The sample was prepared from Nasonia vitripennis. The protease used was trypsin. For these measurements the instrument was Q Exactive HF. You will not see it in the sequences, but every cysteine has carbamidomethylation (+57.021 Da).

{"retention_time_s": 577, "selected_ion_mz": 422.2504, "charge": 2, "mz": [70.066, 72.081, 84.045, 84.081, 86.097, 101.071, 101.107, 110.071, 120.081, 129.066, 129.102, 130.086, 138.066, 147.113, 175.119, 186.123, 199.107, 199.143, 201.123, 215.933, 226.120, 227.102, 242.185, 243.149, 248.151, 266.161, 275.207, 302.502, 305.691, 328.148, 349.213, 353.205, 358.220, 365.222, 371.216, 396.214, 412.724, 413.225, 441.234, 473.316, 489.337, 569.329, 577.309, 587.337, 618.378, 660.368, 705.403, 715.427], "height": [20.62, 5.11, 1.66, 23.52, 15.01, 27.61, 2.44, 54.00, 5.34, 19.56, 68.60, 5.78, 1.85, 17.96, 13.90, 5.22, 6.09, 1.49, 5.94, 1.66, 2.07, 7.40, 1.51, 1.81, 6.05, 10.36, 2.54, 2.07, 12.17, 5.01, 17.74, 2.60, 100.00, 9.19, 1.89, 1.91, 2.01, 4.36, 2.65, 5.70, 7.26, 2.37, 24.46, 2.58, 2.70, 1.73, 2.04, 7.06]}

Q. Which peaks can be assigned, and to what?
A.
358.220	y6^2
129.102	y1-H2O
101.071	a2
84.081	Imm-K-NH3
70.066	Imm-P
129.066	b2
147.113	y1
349.213	y6-H2O^2
86.097	Imm-L/I
227.102	internal PE
489.337	y4
715.427	y6
199.107	internal PE-CO
130.086	y1-NH3
328.148	internal PET
618.378	y5
441.234	internal PETL
275.207	y2
101.107	Imm-K
569.329	internal PETLK
226.120	b3
84.045	Imm-E-H2O
242.185	internal LK

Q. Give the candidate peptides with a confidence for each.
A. GAPETLKK, high

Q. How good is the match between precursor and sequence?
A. Calculated m/z 422.2504 implies an error of +0.1 ppm.